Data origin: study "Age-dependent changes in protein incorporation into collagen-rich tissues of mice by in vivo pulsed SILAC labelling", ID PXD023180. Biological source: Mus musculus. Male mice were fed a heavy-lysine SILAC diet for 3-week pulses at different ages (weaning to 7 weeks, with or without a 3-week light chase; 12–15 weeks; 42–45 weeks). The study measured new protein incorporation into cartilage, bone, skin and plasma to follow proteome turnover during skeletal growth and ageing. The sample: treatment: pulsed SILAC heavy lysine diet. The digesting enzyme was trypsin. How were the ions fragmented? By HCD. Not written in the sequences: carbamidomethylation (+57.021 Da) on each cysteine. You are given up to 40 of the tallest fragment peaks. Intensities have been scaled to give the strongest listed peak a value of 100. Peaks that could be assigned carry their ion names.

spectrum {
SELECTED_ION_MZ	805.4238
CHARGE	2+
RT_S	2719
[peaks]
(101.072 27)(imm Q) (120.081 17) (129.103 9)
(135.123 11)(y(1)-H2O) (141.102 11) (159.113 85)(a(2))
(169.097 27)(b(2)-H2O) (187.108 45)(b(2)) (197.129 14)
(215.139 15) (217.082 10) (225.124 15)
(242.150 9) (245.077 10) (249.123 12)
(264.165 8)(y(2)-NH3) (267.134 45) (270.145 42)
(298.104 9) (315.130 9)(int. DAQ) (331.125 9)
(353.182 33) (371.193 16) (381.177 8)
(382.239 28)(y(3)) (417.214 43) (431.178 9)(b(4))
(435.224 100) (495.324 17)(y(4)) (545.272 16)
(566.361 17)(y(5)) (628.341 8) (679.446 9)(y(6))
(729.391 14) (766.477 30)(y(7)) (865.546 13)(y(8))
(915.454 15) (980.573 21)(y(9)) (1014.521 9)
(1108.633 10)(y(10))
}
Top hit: SVEDAQDVSLALTQK[+6.0201]
ID confidence: 99%
Modifications: a heavy SILAC label on K15
Precursor mass error: +1.8 ppm
Intensity explained: 43%
Bond coverage: 10 of 14
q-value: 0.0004
Taxon: Mus musculus
Neutral mass: 1608.833 Da